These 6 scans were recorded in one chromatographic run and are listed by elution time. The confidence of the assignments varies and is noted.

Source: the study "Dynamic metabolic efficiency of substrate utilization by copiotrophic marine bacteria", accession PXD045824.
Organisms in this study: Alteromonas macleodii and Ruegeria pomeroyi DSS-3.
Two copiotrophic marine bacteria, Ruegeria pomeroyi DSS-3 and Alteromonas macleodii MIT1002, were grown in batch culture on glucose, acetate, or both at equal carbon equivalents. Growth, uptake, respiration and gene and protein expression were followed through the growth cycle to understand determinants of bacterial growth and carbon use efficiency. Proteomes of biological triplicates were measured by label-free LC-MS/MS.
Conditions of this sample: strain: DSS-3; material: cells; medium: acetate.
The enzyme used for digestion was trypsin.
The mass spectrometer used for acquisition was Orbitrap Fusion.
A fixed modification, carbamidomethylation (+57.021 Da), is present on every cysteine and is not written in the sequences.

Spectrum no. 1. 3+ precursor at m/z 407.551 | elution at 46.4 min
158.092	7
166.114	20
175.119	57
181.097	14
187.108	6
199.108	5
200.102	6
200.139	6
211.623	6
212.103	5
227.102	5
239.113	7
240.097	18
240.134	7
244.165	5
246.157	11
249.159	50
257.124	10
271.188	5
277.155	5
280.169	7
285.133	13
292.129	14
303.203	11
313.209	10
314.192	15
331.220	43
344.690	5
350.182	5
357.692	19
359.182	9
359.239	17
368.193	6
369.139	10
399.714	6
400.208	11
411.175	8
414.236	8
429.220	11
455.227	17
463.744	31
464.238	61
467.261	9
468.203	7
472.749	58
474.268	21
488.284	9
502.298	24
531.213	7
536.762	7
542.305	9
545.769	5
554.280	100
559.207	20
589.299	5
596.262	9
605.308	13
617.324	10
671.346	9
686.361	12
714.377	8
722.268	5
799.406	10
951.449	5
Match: LYQQELDRR
Probability correct: 99%
Other candidates: n/a
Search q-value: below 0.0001; Order not fixed by the main ion series: L6-D7
Assigned peaks:
| m/z | ion |
|---|---|
| 158.09 | y1-NH3 |
| 166.11 | y2++ |
| 175.12 | y1 |
| 249.16 | a2 |
| 257.12 | QQ internal |
| 277.16 | b2 |
| 280.17 | y4++ |
| 292.13 | YQ internal |
| 313.21 | y2-H2O |
| 314.19 | y2-NH3 |
| 331.22 | y2 |
| 344.69 | y5++ |
| 399.71 | y6-H2O++ |
| 400.21 | y6-NH3++ |
| 429.22 | y3-NH3 |
| 463.74 | y7-H2O++ |
| 464.24 | y7-NH3++ |
| 472.75 | y7++ |
| 542.31 | y4-NH3 |
| 545.77 | y8-NH3++ |
| 554.28 | y8++ |
| 671.35 | y5-NH3 |
| 799.41 | y6-NH3 |
Apparently also in the isolation window: HFGCGYAQGVK [z=3] - b2 285.13, y3 303.20, y5 502.30, b5 559.21, b6 722.27

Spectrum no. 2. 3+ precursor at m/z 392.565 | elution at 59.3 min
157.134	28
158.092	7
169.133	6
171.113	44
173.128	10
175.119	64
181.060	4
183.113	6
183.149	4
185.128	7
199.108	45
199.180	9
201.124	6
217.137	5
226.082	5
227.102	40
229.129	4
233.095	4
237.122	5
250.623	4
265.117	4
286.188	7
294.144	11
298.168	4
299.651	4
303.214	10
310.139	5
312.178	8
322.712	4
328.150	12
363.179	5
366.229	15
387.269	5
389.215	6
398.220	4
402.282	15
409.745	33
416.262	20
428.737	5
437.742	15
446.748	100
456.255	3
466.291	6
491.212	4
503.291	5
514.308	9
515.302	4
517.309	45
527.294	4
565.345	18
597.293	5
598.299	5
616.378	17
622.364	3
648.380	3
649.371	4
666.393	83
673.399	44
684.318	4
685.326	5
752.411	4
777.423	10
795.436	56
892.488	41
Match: VAIPETYVKR
Probability correct: 99%
Other candidates: n/a
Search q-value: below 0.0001; Order not fixed by the main ion series: V1-A2
Assigned peaks:
| m/z | ion |
|---|---|
| 157.13 | AI-CO internal |
| 158.09 | y1-NH3 |
| 171.11 | b2 |
| 175.12 | y1 |
| 185.13 | AI internal |
| 199.11 | PE-CO internal |
| 227.10 | PE internal |
| 237.12 | TY-CO internal |
| 265.12 | TY internal |
| 286.19 | y2-NH3 |
| 298.17 | y7+++ |
| 303.21 | y2 |
| 310.14 | PET-H2O internal |
| 328.15 | PET internal |
| 389.22 | y6-H2O++ |
| 398.22 | y6++ |
| 402.28 | y3 |
| 437.74 | y7-H2O++ |
| 446.75 | y7++ |
| 491.21 | PETY internal |
| 503.29 | y8++ |
| 565.35 | y4 |
| 648.38 | y5-H2O |
| 649.37 | y5-NH3 |
| 666.39 | y5 |
| 777.42 | y6-H2O |
| 795.44 | y6 |
| 892.49 | y7 |

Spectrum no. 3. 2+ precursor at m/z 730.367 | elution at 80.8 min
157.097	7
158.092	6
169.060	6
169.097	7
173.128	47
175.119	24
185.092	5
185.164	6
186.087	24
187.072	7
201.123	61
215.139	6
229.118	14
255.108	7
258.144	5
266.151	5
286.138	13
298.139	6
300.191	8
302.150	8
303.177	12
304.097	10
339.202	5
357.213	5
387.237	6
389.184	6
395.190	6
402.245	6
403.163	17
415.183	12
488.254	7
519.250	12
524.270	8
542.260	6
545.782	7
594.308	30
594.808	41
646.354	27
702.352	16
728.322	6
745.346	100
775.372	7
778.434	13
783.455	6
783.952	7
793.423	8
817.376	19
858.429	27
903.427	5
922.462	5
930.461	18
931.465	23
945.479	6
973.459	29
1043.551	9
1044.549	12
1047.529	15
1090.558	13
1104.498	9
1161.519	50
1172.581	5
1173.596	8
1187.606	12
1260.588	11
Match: NASPPAEFPPASFK
Probability correct: 90%
Other candidates: n/a
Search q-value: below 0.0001; Order not fixed by the main ion series: N1-A2, P5-A6, P9-K14
Assigned peaks:
| m/z | ion |
|---|---|
| 158.09 | a2 |
| 169.06 | b2-NH3 |
| 186.09 | b2 |
| 255.11 | b3-H2O |
| 488.25 | y9-H2O++ |
| 545.78 | y10++ |
| 594.31 | y11++ |
| 594.81 | y11++ isotope |
| 646.35 | y6 |
| 793.42 | y7 |
| 922.46 | y8 |
| 1090.56 | y10 |
| 1187.61 | y11 |
Apparently also in the isolation window: SLVGMDIPESEQR [z=2] - y1 175.12, b2 201.12, b3 300.19, y2 303.18, b4 357.21, y4 519.25, y6 745.35, y7 858.43, y8 973.46, y9 1104.50, y10 1161.52, y11 1260.59

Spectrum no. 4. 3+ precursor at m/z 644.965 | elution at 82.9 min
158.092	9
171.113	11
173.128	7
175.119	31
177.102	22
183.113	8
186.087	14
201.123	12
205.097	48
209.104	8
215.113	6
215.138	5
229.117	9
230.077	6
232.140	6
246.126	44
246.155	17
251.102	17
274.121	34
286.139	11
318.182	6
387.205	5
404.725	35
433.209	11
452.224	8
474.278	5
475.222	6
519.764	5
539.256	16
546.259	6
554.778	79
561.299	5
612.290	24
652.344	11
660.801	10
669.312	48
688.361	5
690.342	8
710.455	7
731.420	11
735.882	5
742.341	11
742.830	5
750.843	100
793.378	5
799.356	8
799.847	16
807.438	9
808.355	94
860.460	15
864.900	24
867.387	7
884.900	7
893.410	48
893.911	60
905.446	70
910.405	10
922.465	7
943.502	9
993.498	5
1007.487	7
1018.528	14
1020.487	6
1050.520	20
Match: ISGYGRFGLDYNDANDR
Probability correct: 45%
Other candidates: LSGYGRFGLDYNDANDR, probability 45%
Assigned peaks (top candidate):
| m/z | ion |
|---|---|
| 158.09 | y1-NH3 |
| 173.13 | a2 |
| 175.12 | y1 |
| 183.11 | b2-H2O |
| 201.12 | b2 |
| 475.22 | y4 |
| 910.41 | y16++ |

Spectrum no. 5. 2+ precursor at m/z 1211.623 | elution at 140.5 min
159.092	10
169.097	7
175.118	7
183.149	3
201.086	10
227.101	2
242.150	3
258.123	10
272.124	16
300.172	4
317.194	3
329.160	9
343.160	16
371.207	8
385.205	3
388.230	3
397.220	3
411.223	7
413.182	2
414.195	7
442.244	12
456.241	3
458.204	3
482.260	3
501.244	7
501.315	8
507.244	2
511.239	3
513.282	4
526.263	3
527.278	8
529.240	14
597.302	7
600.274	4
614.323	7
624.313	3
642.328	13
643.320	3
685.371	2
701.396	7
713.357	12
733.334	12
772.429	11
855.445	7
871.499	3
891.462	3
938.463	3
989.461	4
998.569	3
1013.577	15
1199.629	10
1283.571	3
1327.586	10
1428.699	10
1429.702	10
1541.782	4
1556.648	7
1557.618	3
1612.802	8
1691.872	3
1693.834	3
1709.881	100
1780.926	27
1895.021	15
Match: AEAAWLAPALNDADAAVAAELAAAR
Probability correct: 99%
Other candidates: n/a
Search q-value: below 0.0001; Order not fixed by the main ion series: A1-E2, N11-D12, A13-D14, A19-E20
Assigned peaks:
| m/z | ion |
|---|---|
| 159.09 | immonium W |
| 169.10 | AP internal |
| 175.12 | y1 |
| 201.09 | b2 |
| 242.15 | AAV internal |
| 258.12 | AW internal |
| 272.12 | b3 |
| 300.17 | y3-NH3 |
| 317.19 | y3 |
| 329.16 | AAW internal |
| 343.16 | b4 |
| 371.21 | y4-NH3 |
| 385.21 | AAEL internal |
| 388.23 | y4 |
| 414.20 | ALND internal |
| 442.24 | AAWL internal |
| 458.20 | EAAW internal |
| 501.24 | a5 |
| 501.32 | y5 |
| 511.24 | b5-H2O |
| 529.24 | b5 |
| 624.31 | b6-H2O |
| 642.33 | b6 |
| 701.40 | y7 |
| 713.36 | b7 |
| 772.43 | y8 |
| 855.45 | y18++ |
| 871.50 | y9 |
| 1013.58 | y11 |
| 1199.63 | y13 |
| 1428.70 | y15 |
| 1429.70 | y15 isotope |
| 1541.78 | y16 |
| 1612.80 | y17 |
| 1691.87 | y18-H2O |
| 1709.88 | y18 |
| 1780.93 | y19 |

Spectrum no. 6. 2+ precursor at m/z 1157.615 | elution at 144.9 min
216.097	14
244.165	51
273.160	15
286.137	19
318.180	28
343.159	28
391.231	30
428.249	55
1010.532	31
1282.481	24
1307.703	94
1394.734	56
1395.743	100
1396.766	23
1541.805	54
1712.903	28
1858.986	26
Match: LGDGIFGLFSPSIGAYSQIFPK
Probability correct: 90%
Other candidates: n/a
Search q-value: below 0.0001; Order not fixed by the main ion series: L1-D3, F6-L8, P11-I13, G14-I19, P21-K22
Assigned peaks:
| m/z | ion |
|---|---|
| 216.10 | SQ internal |
| 244.17 | y2 |
| 286.14 | b3 |
| 318.18 | GIF internal |
| 343.16 | b4 |
| 391.23 | y3 |
| 1010.53 | y9 |
| 1307.70 | y12 |
| 1394.73 | y13 |
| 1541.81 | y14 |
| 1858.99 | y17 |